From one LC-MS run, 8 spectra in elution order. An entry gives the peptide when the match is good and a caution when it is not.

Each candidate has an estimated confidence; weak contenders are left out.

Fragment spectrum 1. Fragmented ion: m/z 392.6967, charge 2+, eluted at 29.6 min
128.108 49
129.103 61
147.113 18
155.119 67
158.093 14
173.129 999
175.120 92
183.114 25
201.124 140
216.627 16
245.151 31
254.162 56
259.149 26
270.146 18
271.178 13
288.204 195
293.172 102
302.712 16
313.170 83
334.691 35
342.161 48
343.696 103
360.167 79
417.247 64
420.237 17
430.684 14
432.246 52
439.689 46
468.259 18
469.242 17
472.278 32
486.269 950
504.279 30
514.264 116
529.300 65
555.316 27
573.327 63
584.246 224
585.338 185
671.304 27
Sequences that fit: unknown

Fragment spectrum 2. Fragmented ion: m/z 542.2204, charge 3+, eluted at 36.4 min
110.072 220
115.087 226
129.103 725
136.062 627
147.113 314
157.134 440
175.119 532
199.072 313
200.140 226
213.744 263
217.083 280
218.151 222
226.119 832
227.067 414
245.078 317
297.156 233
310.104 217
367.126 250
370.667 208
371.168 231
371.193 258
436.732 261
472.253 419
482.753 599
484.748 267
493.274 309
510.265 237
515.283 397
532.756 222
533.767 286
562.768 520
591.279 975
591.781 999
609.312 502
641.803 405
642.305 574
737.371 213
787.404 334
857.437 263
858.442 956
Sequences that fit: {"EDTGC[Carbamidomethyl]NLQHIS[Phospho]DR": "99%"}
Intensity explained: 43%
Taxon: Homo sapiens
Order taken from the database: E1-D2, T3-D12
Assignments:
  110.072 immonium H
  175.119 y1
  217.083 a2
  227.067 b2-H2O
  245.078 b2
  472.253 y4-H3PO4
  482.753 y8-H3PO4²⁺
  562.768 y9-H3PO4²⁺
  591.279 y10-H3PO4²⁺
  591.781 y10-H3PO4²⁺+i
  609.312 y5-H3PO4
  641.803 y11-H3PO4²⁺
  642.305 y11-H3PO4²⁺+i
  737.371 y6-H3PO4

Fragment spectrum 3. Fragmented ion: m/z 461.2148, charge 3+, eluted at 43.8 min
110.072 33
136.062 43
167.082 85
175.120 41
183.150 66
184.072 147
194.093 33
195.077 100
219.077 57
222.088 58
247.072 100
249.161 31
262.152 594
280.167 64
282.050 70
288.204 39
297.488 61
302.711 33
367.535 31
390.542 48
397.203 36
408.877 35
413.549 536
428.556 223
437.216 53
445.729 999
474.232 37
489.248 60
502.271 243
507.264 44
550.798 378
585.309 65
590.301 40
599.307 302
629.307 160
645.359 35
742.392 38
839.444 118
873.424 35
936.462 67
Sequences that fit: no reliable match

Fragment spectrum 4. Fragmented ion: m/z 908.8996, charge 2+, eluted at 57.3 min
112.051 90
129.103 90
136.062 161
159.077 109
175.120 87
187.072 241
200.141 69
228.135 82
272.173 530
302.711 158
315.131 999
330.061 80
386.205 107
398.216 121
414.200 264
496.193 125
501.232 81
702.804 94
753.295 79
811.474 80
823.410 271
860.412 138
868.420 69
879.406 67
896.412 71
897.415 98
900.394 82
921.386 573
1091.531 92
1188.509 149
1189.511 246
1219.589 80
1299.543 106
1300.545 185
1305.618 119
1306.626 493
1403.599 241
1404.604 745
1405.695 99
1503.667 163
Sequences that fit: no confident match

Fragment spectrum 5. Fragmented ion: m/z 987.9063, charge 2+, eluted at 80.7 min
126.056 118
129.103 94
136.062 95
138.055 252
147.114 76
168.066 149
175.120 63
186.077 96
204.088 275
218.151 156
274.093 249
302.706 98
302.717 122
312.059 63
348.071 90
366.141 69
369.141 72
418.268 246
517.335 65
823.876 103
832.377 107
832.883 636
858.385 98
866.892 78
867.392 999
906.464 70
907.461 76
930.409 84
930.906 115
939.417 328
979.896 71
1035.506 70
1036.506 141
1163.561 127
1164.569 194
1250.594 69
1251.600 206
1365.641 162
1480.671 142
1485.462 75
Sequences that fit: no reliable match

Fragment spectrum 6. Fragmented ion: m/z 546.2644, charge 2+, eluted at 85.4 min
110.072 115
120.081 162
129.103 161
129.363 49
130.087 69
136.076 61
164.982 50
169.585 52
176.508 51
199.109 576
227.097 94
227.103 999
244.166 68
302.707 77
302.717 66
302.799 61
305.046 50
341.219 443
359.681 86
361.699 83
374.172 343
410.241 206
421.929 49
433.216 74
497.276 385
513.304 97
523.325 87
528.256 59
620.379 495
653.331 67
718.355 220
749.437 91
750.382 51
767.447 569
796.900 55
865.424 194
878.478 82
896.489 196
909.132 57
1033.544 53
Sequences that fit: unknown

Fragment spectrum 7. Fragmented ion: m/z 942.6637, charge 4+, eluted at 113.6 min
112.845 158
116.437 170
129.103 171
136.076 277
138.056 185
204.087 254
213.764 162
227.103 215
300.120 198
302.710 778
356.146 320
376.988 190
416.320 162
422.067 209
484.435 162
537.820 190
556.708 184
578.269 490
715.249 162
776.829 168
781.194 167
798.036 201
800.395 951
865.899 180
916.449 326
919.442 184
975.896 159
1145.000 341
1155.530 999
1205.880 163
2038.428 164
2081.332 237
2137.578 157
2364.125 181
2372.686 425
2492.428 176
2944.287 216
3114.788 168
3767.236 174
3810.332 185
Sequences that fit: not identified

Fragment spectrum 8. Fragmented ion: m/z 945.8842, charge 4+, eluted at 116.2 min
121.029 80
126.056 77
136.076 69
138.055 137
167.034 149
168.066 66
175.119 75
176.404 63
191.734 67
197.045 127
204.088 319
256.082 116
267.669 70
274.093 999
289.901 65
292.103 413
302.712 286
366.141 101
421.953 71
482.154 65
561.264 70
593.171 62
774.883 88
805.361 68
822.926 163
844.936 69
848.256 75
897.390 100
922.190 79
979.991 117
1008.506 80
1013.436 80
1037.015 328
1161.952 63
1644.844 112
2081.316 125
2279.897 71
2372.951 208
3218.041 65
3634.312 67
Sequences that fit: not identified

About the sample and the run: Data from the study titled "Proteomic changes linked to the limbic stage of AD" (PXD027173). The specimen is from Homo sapiens. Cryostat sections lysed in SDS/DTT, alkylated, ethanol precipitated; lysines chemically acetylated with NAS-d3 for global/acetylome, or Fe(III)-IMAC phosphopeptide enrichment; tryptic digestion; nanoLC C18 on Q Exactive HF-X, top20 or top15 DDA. The sample: material: brain tissue, perirhinal cortex; clinical group: Alzheimer's disease (Braak stage III-IV); extract: Fe(III)-IMAC phosphopeptide enrichment. The sample was digested using trypsin. Precursors were fragmented using HCD.